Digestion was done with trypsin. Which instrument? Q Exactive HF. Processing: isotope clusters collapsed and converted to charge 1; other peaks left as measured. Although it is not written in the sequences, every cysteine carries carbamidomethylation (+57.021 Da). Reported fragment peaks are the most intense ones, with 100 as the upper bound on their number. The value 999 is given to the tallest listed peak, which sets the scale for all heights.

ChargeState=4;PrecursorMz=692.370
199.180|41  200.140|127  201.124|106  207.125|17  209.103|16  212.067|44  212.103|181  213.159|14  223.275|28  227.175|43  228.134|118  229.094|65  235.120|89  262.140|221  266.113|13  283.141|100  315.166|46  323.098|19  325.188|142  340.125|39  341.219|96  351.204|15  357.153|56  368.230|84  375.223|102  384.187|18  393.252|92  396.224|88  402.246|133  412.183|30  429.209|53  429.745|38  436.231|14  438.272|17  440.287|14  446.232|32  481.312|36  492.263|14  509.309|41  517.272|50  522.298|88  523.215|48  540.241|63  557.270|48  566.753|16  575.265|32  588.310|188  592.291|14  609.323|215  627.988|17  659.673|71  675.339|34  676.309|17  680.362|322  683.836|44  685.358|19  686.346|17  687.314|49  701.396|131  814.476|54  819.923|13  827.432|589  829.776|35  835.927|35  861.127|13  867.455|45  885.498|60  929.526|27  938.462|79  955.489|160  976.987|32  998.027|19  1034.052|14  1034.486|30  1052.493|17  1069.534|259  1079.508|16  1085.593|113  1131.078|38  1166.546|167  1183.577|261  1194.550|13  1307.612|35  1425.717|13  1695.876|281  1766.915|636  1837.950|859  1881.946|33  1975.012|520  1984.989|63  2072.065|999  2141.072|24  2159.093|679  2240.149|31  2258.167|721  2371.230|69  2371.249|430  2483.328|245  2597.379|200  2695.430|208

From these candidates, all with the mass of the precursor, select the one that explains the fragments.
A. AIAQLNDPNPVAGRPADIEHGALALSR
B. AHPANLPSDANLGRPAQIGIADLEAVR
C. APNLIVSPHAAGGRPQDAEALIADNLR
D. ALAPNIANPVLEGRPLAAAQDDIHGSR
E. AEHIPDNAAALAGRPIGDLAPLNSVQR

Selected: C, APNLIVSPHAAGGRPQDAEALIADNLR.

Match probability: 99%
Ion assignments:
internal LI-CO	199.18
internal NL-CO	200.14
internal PH-CO	207.13
internal HA	209.10
internal PN	212.10
internal IV	213.16
internal LI	227.18
internal NL	228.13
internal PH	235.12
b3-NH3	266.11
b3	283.14
internal PNL	325.19
internal NLI	341.22
y6(2+)	351.20
a4	368.23
b4	396.22
y3	402.25
internal PQDA	412.18
internal PNLI	438.27
internal NLIV	440.29
a5	481.31
b10-NH3(2+)	492.26
b5	509.31
y4	517.27
y5	588.31
b19(3+)	627.99
y6	701.40
y7	814.48
y15(2+)	819.92
b9	929.53
y10	1085.59
y16	1695.88
y17	1766.92
y18	1837.95
b19	1881.95
y19	1975.01
y20	2072.07
y21-H2O	2141.07
y21	2159.09
y22-H2O	2240.15
y22	2258.17
y23	2371.25
y26	2695.43